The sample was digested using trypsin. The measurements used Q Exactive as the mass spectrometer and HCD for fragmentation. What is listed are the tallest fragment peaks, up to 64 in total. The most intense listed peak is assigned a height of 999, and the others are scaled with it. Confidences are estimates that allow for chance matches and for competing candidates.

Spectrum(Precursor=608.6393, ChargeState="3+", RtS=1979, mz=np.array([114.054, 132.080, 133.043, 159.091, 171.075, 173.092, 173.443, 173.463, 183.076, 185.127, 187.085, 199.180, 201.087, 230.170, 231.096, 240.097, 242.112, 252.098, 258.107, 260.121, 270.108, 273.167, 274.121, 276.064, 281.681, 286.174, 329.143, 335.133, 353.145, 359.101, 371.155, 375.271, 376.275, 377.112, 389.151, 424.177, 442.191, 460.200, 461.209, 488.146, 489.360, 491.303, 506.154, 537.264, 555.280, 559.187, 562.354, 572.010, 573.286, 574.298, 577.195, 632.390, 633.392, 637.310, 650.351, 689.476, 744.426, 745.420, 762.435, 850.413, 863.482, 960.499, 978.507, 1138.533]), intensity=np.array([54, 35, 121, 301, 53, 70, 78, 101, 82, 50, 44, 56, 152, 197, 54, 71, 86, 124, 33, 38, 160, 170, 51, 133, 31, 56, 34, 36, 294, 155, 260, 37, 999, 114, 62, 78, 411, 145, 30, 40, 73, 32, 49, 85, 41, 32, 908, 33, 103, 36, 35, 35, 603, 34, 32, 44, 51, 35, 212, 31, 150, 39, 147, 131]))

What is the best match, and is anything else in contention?
- (ac)-ASSTALIC(cam)DTEAWK(tmt) (very high, 99%)

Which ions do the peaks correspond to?
y1 376.275, y2 562.354, y3 633.392, b5-H2O 442.191, imm. W 159.091, b4-H2O 371.155, y4 762.435, whole tag 230.170, y2-NH3++ 273.167, b3-H2O 270.108, internal-C(cam)DT-H2O 359.101, b2 201.087, y5 863.482, y6 978.507, b5 460.200, internal-C(cam)D 276.064, y7 1138.533, imm. C(cam) 133.043, internal-C(cam)DT 377.112, b6 573.286, b2-H2O 183.076, a2 173.092, internal-IC(cam)D 389.151, internal-TAL 286.174, b1 114.054, internal-TE 231.096, y4-H2O 744.426, internal-IC(cam) 274.121, internal-AL 185.127, internal-C(cam)DTE 506.154, b6-H2O 555.280, y6-H2O 960.499, a3 260.121, y2++ 281.681

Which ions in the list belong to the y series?
y1, y2, y3, y4, y5, y6 and y7.

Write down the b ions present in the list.
b1, b2, b5 and b6.

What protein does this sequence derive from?
Glucose-6-phosphate isomerase, cytosolic (PGIC, P34795), residues 2 to 15.